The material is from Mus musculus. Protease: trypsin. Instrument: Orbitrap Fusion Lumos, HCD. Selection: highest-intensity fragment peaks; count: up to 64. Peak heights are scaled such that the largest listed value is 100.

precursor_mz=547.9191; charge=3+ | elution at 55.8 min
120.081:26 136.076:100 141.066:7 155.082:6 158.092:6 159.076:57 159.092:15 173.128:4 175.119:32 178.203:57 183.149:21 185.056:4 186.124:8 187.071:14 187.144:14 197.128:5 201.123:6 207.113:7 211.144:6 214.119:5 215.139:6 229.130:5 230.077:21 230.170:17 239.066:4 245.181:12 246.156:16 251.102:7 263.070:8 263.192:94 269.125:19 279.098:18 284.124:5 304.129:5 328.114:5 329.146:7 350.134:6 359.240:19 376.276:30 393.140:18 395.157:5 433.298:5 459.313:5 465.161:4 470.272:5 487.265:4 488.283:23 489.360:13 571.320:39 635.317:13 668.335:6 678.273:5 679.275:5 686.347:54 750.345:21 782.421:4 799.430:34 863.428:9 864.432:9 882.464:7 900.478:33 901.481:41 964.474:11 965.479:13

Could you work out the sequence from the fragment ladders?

A neutral mass of 1640.735 Da follows from the precursor at m/z 547.9191 with charge 3+.

From a start of water plus a proton (19.018), the y ions read from the C-terminal end:
y1 175.119: +156.101 = R
y2 246.156: +71.037 = A
y3 359.240: +113.084 = L/I
y4 488.283: +129.043 = E
y5 635.317: +147.034 = M(+15.99)
y6 750.345: +115.028 = D
y7 863.428: +113.083 = L/I
y8 964.474: +101.046 = T
MH+ minus the last y ion: 677.27 = an unassigned stretch

b series, N-terminal end first, starting from the mass of a proton (1.007):
b? 187.071: +186.064 = a gap, perhaps W, or A + D, or E + G
b? 350.134: +163.063 = Y
b? 465.161: +115.027 = D
b? 678.273: +213.112 = a gap, perhaps G + R, or N + V

Sequence with mass gaps: {186.064}YD{213.112}TLDM[Oxidation]ELAR. Leu and Ile weigh the same, so both are written L.

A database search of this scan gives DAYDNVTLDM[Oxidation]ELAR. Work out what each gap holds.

186.064 Da is DA, whose residues add up to 186.064.
213.112 Da is NV, whose residues add up to 213.111.
Total: 1640.735 Da calculated, 1640.735 Da from the precursor.

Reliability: confident
Annotated peaks: y1 175.12, y2 246.16, y3 359.24, y4 488.28, y5 635.32, y6 750.35, y7 863.43, y8 964.47, b2 187.07, b3 350.13, b4 465.16, b6 678.27, y1-NH3 158.09, y2-NH3 229.13, y4-H2O 470.27, y5-CH4SO 571.32, y6-CH4SO 686.35, y7-CH4SO 799.43, y8-CH4SO 900.48, a2 159.08, internal DNV 329.15, internal YDN 393.14, imm. Y 136.08, y7 isotope 864.43